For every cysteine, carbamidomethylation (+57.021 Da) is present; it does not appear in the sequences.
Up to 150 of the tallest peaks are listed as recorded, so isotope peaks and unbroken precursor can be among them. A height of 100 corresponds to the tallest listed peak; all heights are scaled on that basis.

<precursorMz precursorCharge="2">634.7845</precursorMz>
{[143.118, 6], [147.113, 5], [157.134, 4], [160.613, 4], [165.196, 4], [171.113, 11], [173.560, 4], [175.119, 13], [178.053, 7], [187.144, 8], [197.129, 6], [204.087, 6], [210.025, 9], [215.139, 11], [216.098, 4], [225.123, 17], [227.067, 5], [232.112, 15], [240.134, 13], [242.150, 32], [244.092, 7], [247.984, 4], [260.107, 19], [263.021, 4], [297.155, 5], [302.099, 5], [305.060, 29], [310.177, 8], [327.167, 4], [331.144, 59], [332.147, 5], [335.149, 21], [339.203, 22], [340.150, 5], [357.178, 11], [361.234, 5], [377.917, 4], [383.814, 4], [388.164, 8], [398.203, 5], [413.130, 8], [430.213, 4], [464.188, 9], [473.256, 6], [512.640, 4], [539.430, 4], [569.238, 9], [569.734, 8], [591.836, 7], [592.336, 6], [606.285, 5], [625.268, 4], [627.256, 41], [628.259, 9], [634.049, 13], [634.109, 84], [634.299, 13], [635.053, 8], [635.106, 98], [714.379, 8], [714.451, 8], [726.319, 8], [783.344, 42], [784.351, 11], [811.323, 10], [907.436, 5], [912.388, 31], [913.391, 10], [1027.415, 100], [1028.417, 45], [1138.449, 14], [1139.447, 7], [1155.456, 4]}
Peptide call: LQDEGVYECR (0.99)
Elemental formula: C52H81N15O20S; Explained intensity: 43%; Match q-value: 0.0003; From protein: V-set and transmembrane domain-containing protein 2B (Vstm2b, Q9JME9); Location: 119-128; Observed mass: 1267.554 Da; Residues the ladder does not order: L1-Q2
Explained peaks: {"175.119": "y1", "216.098": "internal-QD-28", "225.123": "b2-17", "242.150": "b2", "244.092": "internal-QD", "302.099": "internal-DEG", "335.149": "y2", "340.150": "b3-17", "357.178": "b3", "464.188": "y3", "569.238": "y9-18^2+", "569.734": "y9-18^2+ isotope", "627.256": "y4", "628.259": "y4 isotope", "726.319": "y5", "783.344": "y6", "784.351": "y6 isotope", "912.388": "y7", "913.391": "y7 isotope", "1027.415": "y8", "1028.417": "y8 isotope", "1138.449": "y9-17", "1139.447": "y9-17 isotope"}

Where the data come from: Source species: Mus musculus. Conditions of this sample: material: cerebrospinal fluid. The digesting enzyme was trypsin. Acquisition: HCD on Q Exactive HF.